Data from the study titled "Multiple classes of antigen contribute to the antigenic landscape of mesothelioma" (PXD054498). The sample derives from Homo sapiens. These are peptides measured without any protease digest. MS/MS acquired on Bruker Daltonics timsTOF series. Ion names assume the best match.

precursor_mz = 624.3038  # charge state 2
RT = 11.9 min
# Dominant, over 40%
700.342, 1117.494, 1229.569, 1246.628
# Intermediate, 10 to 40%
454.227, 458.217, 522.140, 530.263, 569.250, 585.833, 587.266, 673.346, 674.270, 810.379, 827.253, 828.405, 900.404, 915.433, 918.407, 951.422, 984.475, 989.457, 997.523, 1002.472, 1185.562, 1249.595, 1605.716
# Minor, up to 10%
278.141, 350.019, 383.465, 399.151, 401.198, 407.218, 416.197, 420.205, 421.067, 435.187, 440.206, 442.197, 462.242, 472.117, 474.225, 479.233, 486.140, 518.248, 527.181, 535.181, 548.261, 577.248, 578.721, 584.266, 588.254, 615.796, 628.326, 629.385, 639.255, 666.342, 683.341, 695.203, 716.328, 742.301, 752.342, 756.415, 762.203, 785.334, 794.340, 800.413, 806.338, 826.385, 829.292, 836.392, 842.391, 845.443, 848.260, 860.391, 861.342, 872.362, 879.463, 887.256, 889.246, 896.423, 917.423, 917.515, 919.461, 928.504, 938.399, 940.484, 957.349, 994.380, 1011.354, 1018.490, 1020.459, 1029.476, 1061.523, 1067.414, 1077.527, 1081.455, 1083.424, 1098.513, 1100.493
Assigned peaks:
mz,ion
700.342,b6
984.475,b9-H2O
828.405,b7
587.266,b5
915.433,b8
458.217,b4
1002.472,b9
810.379,b7-H2O
569.250,b5-H2O
530.263,y5-H2O
548.261,y5
615.796,precursor-NH3(2+)
440.206,b4-H2O
800.413,a7
420.205,y4
1098.513,b10-H2O
Sequence: AEEKEIQSSNL 0.99
Modified residues: none
Theoretical neutral mass: 1246.6041 Da
Precursor mass error: -8.9 ppm
Share of listed intensity explained: 25%
Protein: Huntingtin-interacting protein K (HYPK, Q9NX55)
Protein positions: 42-52
Taxon: Homo sapiens
Order not shown by the fragments: A1-K4, N10-L11